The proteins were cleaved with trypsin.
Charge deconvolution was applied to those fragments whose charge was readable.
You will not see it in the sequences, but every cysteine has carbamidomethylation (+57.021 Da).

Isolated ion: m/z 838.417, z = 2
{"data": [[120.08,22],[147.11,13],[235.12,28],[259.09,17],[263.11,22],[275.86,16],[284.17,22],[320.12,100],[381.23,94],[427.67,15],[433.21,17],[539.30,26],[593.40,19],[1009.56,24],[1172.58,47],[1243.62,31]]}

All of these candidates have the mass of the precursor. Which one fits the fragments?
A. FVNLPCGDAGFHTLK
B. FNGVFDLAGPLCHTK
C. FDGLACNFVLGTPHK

Answer C: FDGLACNFVLGTPHK.

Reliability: 99%
Fragment assignments: {"b3": 320.12, "y3": 381.23, "y10": 1172.58, "y11": 1243.62, "int. PH": 235.12, "y5": 539.30, "b2": 263.11, "y2": 284.17, "immonium F": 120.08, "b4": 433.21, "y1": 147.11}